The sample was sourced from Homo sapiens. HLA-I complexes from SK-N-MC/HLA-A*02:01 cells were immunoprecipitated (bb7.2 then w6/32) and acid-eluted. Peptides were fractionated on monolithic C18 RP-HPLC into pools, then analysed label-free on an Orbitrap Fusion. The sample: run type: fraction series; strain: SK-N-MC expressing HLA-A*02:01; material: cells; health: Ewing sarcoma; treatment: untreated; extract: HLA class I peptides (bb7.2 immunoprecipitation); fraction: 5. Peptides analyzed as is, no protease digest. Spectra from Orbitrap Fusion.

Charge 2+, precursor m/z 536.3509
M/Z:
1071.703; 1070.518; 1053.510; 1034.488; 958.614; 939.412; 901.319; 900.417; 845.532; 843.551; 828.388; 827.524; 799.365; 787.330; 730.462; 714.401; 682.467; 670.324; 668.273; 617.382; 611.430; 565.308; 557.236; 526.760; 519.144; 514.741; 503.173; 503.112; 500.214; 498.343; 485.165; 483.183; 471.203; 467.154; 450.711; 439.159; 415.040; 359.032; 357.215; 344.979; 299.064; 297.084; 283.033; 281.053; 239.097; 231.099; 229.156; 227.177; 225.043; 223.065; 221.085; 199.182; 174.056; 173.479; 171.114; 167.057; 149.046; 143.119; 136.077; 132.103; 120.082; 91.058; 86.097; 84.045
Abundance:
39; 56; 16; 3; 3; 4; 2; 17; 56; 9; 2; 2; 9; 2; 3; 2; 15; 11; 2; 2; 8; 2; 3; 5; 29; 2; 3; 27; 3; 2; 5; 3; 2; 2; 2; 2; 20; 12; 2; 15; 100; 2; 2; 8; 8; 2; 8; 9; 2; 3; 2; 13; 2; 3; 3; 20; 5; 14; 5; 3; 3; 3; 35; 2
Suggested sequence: LLYALRIPL
Conf.: 0.99
Alternative assignments: none
Mods: none
Calculated mass: 1070.6852 Da
Share of listed intensity explained: 32%
Backbone bonds with an ion: 8 of 8
Source protein: Suppressor of tumorigenicity 7 protein-like (ST7L, Q8TDW4)
Precursor neutral mass: 1070.687 Da
Ion assignments: 86.097 imm. L/I, 132.103 y_1, 136.077 imm. Y, 199.182 a_2, 227.177 b_2, 229.156 y_2, 498.343 y_4, 611.430 y_5, 682.467 y_6, 730.462 b_6, 843.551 b_7, 845.532 y_7, 958.614 y_8, 1071.703 prec